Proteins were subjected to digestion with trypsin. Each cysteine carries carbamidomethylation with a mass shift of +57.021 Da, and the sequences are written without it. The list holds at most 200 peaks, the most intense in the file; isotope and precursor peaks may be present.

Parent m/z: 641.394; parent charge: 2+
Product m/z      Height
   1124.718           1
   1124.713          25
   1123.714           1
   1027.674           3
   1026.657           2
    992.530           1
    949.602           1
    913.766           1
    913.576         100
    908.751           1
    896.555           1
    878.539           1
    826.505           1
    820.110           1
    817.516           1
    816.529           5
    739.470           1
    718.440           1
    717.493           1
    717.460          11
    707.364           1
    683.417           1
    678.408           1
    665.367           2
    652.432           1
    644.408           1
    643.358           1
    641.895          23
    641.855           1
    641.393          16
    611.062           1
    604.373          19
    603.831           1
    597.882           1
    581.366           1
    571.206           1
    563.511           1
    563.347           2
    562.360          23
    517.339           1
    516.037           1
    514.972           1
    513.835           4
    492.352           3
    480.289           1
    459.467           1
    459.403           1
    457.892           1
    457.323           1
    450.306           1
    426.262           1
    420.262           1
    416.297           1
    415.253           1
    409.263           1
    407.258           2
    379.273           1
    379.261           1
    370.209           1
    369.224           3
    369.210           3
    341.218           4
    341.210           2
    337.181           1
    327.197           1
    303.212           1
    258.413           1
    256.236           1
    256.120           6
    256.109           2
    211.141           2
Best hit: SAPLPVISTLKR (near certain, 99%)
Formula: C58H104N16O16
Theoretical neutral mass: 1280.7816 Da
Share of listed intensity explained: 74%
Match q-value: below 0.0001
Neutral mass: 1280.773 Da
Stretches of unproven order: K11-R12
Interpreted peaks: 211.141 [int PL], 303.212 [y2], 341.218 [a4], 369.210 [b4], 415.253 [int ISTL], 416.297 [y3], 513.835 [y9++], 517.339 [y4], 562.360 [y10++], 597.882 [y11++], 604.373 [y5], 641.393 [p++], 641.895 [p++ 13C], 678.408 [b7], 717.460 [y6], 816.529 [y7], 896.555 [y8-NH3], 913.576 [y8], 1026.657 [y9], 1123.714 [y10], 1124.718 [y10 13C]